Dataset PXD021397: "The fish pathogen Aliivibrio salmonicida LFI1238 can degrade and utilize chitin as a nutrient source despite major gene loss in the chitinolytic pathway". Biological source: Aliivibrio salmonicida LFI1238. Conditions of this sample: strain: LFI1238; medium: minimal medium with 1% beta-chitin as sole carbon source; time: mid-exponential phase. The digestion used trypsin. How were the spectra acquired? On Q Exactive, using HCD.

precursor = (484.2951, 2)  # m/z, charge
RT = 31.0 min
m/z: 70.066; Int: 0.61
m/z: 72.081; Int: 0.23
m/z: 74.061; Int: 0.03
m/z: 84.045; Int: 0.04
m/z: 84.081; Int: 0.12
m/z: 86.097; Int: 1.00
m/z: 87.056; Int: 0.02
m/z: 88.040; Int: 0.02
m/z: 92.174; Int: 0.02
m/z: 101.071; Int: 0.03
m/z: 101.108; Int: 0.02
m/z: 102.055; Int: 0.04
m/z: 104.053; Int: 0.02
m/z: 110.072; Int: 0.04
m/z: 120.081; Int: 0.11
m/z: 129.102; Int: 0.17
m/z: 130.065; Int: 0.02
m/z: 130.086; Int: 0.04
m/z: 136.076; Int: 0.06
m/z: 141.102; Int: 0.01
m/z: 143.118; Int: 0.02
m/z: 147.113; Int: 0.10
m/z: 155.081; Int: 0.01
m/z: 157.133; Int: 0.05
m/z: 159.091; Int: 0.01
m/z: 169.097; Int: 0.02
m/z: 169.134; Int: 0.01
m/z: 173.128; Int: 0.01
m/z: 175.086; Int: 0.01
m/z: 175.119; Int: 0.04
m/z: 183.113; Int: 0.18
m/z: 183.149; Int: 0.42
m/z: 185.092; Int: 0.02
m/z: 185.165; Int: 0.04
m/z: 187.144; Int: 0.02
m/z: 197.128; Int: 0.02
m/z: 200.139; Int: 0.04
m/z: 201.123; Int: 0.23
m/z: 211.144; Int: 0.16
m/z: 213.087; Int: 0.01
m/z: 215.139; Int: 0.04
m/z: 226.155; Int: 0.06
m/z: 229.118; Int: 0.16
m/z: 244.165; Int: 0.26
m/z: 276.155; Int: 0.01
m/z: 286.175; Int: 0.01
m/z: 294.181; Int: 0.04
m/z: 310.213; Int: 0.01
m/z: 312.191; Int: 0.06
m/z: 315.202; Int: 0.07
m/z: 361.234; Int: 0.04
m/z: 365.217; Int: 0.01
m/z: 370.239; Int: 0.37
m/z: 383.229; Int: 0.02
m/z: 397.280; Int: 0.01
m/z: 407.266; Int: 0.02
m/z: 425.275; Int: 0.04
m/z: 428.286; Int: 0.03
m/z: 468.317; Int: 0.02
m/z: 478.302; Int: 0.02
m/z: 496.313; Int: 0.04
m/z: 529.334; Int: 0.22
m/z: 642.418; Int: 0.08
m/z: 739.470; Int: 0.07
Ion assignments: 147.113 (y1 +K), 244.165 (y2 +P), 315.202 (y3 +A), 428.286 (y4 +L), 529.334 (y5 +T), 642.418 (y6 +I), 739.470 (y7 +P), 370.239 (y7²⁺), 229.118 (b2 +LD), 129.102 (y1-H2O), 130.086 (y1-NH3), 226.155 (y2-H2O), 361.234 (y7-H2O²⁺), 201.123 (a2), 141.102 (int(AP-CO)), 169.097 (int(AP)), 183.149 (int(PI-CO)), 185.092 (int(DP-CO)), 187.144 (int(IT-CO)), 197.128 (int(IT-H2O)), 211.144 (int(PI)), 213.087 (int(DP)), 215.139 (int(IT)), 286.175 (int(TLA)), 294.181 (int(PIT-H2O)), 312.191 (int(PIT)), 383.229 (int(TLAP)), 425.275 (int(PITL)), 496.313 (int(PITLA)), 70.066 (Imm-P), 74.061 (Imm-T), 84.081 (Imm-K-NH3), 86.097 (Imm-L/I), 88.040 (Imm-D), 101.108 (Imm-K)
Top hit: LDPITLAPK
How sure: 0.99
Lower-ranked matches: none
Calculated monoisotopic mass: 966.5750 Da
Backbone bonds with an ion: 7 of 8
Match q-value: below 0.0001
Protein: Histidine ammonia-lyase (hutH, B6ERX8)
Residues the ladder does not order: L1-D2